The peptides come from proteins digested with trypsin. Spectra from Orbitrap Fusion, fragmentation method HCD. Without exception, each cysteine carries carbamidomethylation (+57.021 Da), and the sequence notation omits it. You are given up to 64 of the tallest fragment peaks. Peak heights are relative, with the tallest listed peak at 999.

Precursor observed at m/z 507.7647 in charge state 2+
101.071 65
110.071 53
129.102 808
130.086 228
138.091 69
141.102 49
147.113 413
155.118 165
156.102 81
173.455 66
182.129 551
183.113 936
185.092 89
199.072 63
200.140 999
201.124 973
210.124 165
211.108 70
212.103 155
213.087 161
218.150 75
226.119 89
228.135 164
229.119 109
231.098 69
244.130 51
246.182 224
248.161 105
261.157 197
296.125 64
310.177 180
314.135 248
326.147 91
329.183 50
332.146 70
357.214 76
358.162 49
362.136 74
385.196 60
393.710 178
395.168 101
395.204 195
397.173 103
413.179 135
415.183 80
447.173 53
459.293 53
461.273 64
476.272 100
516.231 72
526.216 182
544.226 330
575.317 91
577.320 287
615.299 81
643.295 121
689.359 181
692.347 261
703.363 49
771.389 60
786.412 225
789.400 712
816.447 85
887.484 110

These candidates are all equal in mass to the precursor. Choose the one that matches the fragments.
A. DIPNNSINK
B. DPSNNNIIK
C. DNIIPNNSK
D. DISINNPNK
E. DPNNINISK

Select A (DIPNNSINK).

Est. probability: 99%
Assignments: a2 (201.124); y1-H2O (129.102); y1 (147.113); y1-NH3 (130.086); y7 (786.412); y2 (261.157); y6 (689.359); y7(2+) (393.710); internal-PNNS (413.179); b2 (229.119); internal-PNN (326.147); y5 (575.317); y3-NH3 (357.214); b2-H2O (211.108); y4 (461.273); y7-NH3(2+) (385.196); y2-NH3 (244.130)
Probably mixed in: KALEDLQAK (2+), giving b2 (200.140); y2 (218.150); y4 (459.293); y6 (703.363); y7 (816.447); y8 (887.484)